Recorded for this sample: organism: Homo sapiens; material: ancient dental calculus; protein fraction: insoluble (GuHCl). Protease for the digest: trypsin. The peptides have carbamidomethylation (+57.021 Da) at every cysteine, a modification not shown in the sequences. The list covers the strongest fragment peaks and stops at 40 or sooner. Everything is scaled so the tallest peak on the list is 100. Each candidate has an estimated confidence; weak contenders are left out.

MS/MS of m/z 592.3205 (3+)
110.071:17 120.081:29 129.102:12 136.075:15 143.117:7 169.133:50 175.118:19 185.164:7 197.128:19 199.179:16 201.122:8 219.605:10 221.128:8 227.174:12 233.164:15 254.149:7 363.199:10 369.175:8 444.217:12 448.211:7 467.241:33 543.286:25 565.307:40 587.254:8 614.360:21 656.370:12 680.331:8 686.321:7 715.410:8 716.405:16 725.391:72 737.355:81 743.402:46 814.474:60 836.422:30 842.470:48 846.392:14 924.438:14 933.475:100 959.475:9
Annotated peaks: 136.075 (Imm-Y) | 169.133 (VP-CO internal) | 175.118 (y1) | 197.128 (VP internal) | 201.122 (LS internal) | 254.149 (PVG internal) | 363.199 (b7-H2O 2+) | 369.175 (PVGD internal) | 444.217 (b4) | 467.241 (y9 2+) | 543.286 (b5) | 565.307 (y5) | 656.370 (b6) | 680.331 (y6) | 715.410 (a7) | 725.391 (b7-H2O) | 737.355 (y7) | 743.402 (b7) | 814.474 (a8) | 836.422 (y8) | 842.470 (b8) | 933.475 (y9)
Likeliest peptide: RTGEVLSVPVGDGYLGR 99%
Mods: none
Elemental formula: C77H127N23O25
Error: +1.3 ppm
Backbone bonds with an ion: 10 of 16
Stretches of unproven order: R1-E4, G13-G16